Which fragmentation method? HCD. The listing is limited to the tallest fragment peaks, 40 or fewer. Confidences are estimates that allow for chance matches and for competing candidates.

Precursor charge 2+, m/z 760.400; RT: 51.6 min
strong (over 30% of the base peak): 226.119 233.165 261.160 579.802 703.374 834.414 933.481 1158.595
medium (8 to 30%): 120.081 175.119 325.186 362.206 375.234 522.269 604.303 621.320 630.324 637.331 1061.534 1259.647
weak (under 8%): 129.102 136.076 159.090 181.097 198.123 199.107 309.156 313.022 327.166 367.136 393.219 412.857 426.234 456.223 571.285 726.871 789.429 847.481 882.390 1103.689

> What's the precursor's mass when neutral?
Result 1518.785 Da; calc: (m/z − 1.00728) × 2.

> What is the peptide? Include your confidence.
FLTPQVMVNDLSR (0.99)

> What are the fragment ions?
579.802 y10^2+
1158.595 y10
933.481 y8
834.414 y7
226.119 int PQ
261.160 b2
233.165 a2
703.374 y6
325.186 int PQV
120.081 immonium F
604.303 y5
1061.534 y9
1259.647 y11
630.324 y11^2+
621.320 y11-H2O^2+
362.206 b3
522.269 y9-H2O^2+
375.234 y3
175.119 y1
571.285 y10-NH3^2+
309.156 int TPQ-H2O
198.123 int PQ-CO
327.166 int TPQ
181.097 int TP-H2O
199.107 int TP
426.234 int TPQV

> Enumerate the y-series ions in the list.
y1, y3, y5, y6, y7, y8, y9, y10 and y11.